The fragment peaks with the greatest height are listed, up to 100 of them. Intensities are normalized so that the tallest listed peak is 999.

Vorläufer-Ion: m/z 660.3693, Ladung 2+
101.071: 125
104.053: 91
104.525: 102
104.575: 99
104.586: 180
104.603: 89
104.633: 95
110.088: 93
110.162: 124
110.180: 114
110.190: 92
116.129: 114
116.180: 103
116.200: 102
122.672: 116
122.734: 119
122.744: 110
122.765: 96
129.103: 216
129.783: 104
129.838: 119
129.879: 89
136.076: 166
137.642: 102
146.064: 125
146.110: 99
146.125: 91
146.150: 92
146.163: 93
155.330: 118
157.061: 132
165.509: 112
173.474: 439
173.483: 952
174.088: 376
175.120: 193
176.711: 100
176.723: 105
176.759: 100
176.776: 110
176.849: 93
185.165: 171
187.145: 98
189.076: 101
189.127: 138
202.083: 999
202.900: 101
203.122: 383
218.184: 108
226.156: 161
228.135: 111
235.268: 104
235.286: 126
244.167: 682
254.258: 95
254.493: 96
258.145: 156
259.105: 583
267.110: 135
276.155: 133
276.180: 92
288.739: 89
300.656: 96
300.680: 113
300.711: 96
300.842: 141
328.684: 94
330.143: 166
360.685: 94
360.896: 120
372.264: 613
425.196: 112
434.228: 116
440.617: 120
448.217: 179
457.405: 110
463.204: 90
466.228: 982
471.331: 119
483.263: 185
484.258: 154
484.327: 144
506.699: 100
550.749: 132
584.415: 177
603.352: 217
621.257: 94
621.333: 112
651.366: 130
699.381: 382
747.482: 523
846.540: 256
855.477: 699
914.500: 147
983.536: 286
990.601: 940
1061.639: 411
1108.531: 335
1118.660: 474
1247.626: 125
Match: NSGAGSVYIVKPK
Estimated confidence: 99%
Molecular formula: C59H98N16O18
Error: -0.3 ppm
Matched intensity: 36%
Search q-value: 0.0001
Protein's organism: Nitratidesulfovibrio vulgaris
Residues the ladder does not order: G5-S6, P12-K13
Peak annotations: b2 at 202.083, y9 at 990.601, y2 at 244.167, y3 at 372.264, b3 at 259.105, y6 at 747.482, y11 at 1118.660, y10 at 1061.639, a2 at 174.088, y7 at 846.540, y12^2+ at 603.352, y1-H2O at 129.103, y5 at 584.415, immonium Y at 136.076, b4 at 330.143, y2-H2O at 226.156, p-H2O^2+ at 651.366, y4 at 471.331

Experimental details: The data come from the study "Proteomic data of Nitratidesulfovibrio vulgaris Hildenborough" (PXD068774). Sample source (organism): Nitratidesulfovibrio vulgaris str. Hildenborough. The study examines how the sulfonamide antibiotic sulfamethoxazole (SMX) affects the physiology and proteome of the sulfate-reducing bacterium Nitratidesulfovibrio vulgaris Hildenborough, which transforms SMX anaerobically. Triplicate cultures grown on hydrogen plus acetate with sulfate, with or without 100 µM SMX, and SMX cultures grown with lactate and sulfate were harvested in stationary phase for label-free shotgun proteomics. The sample: strain: Hildenborough DSM 644; material: whole cell pellet; treatment: no sulfamethoxazole; dose: 0 µM; medium: hydrogen, acetate, sulfate; time: day 31, late stationary phase; extract: tryptic digest of crude extract. The digest was prepared with trypsin. Mass spectrometer Orbitrap Fusion, fragmentation HCD.